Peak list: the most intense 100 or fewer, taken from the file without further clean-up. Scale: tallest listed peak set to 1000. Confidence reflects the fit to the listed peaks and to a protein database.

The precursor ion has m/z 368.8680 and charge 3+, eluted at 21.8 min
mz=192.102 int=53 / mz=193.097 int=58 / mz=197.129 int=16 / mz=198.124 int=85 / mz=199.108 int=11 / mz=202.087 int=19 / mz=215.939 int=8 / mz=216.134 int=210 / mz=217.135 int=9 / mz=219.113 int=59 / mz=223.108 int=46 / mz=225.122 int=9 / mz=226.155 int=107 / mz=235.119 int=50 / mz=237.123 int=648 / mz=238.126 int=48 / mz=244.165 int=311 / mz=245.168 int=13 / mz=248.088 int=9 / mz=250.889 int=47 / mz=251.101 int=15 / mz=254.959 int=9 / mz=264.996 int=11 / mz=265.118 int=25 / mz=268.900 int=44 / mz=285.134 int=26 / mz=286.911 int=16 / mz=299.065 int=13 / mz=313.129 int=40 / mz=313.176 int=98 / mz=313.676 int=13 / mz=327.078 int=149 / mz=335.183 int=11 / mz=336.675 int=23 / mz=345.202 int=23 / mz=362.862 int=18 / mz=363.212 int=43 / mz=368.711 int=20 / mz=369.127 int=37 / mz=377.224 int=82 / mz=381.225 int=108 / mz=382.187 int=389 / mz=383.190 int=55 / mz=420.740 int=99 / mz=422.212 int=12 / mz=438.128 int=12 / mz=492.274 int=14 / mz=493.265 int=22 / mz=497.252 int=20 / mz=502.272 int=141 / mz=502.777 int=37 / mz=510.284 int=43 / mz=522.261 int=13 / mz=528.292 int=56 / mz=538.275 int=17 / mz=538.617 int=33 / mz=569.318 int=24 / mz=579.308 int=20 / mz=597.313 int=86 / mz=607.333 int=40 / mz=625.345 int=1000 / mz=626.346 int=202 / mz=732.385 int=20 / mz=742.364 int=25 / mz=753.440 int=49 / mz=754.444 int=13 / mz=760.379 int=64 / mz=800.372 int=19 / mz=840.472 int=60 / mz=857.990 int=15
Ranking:
1. TYSKPFHPK, probability 99%
PTMs: none
Calculated monoisotopic mass: 1103.5764 Da
Error: +5.2 ppm
Backbone bonds with an ion: 7 of 8
Taxon: Homo sapiens
Observed mass: 1103.582 Da
Order not shown by the fragments: P8-K9
Explained peaks: 244.165 -> y_2 | 381.225 -> y_3 | 528.292 -> y_4 | 625.345 -> y_5 | 313.176 -> y_5²⁺ | 753.440 -> y_6 | 377.224 -> y_6²⁺ | 840.472 -> y_7 | 420.740 -> y_7²⁺ | 502.272 -> y_8²⁺ | 335.183 -> y_8³⁺ | 265.118 -> b_2 | 226.155 -> y_2-H2O | 363.212 -> y_3-H2O | 510.284 -> y_4-H2O | 493.265 -> y_8-H2O²⁺ | 422.212 -> b_7-H2O²⁺ | 237.123 -> a_2 | 362.862 -> prec-H2O³⁺ | 198.124 -> internal SK-H2O | 216.134 -> internal SK | 223.108 -> internal YS-CO | 235.119 -> internal HP | 251.101 -> internal YS | 285.134 -> internal FH | 382.187 -> internal PFH | 238.126 -> a_2 isotope | 245.168 -> y_2 isotope | 313.676 -> y_5²⁺ isotope | 383.190 -> internal PFH isotope | 502.777 -> y_8²⁺ isotope | 626.346 -> y_5 isotope | 754.444 -> y_6 isotope

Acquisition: The sample derives from Homo sapiens. Sample conditions: material: exosomes (extracellular vesicles) from AML blasts; clinical group: acute myeloid leukemia; method: LC-MS/MS, Q Exactive. For digestion, trypsin was used. Which fragmentation method? HCD.